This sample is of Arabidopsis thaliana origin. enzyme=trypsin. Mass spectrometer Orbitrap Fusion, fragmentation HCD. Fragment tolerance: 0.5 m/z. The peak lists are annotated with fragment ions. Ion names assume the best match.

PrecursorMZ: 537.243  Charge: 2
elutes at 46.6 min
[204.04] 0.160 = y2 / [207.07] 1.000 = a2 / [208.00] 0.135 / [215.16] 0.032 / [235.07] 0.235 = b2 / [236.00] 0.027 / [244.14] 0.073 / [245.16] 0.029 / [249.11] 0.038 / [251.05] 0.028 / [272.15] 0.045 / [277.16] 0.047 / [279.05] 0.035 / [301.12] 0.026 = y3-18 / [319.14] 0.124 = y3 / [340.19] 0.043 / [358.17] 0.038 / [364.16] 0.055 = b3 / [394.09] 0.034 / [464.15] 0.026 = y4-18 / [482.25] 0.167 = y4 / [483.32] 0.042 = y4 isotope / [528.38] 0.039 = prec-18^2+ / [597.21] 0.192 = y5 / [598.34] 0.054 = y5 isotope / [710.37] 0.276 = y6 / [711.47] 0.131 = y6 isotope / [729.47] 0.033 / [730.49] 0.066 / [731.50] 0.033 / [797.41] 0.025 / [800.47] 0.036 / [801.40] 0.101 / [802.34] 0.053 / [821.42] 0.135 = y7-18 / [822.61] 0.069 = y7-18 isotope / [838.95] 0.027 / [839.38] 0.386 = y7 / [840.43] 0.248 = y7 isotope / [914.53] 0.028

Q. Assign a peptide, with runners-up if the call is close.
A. {"SFELDYDGK": "almost certain"}

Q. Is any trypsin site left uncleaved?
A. Missed sites: 0.

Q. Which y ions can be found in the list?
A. y2, y3, y4, y5, y6 and y7.